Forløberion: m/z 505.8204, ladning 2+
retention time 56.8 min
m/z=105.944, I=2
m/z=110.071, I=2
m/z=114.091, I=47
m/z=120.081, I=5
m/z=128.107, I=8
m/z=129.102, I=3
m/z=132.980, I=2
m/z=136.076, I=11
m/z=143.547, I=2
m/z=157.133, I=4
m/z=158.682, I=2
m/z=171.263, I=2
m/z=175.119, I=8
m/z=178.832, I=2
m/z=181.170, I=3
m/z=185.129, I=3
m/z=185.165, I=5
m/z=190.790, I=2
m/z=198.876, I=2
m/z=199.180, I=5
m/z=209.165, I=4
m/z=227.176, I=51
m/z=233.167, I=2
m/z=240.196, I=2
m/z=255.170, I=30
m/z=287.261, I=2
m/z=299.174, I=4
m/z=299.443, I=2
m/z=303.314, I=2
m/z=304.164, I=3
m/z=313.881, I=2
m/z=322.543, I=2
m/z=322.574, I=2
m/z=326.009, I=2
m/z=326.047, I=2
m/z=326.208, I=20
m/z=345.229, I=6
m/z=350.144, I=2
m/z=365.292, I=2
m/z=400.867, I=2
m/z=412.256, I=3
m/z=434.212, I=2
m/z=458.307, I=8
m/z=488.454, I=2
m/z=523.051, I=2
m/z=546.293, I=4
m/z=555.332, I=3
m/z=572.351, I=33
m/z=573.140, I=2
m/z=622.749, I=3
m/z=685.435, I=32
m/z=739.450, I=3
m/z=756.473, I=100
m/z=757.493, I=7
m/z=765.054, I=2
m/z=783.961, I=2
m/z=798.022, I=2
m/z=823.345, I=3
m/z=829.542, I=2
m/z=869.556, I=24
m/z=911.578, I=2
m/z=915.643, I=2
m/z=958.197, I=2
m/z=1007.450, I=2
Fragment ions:
ion	m/z
y7	756.473
a2	227.176
a1	114.091
y5	572.351
y6	685.435
b2	255.170
y8	869.556
b3	326.208
y4	458.307
y1	175.119
internal AIN	299.174
internal LA-CO	157.133
internal LAIN	412.256
internal LA	185.129
y7-NH3	739.450
Putative IDs: {"(+42.01)-VLAINILGR": "high, 99%"}
Modified residues: acetylation on the N-terminus
Formula: C46H83N13O12
Theoretical neutral mass: 1009.6284 Da
Mass error: -2.1 ppm
Share of listed intensity explained: 72%
Cleavages seen: 6 of 8
Protein: AP-1 complex subunit gamma-1 (AP1G1, O43747)
Order not shown by the fragments: I6-G8

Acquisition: The sample is from Homo sapiens. Enzymatic digestion was performed using trypsin. Precursors were fragmented using HCD.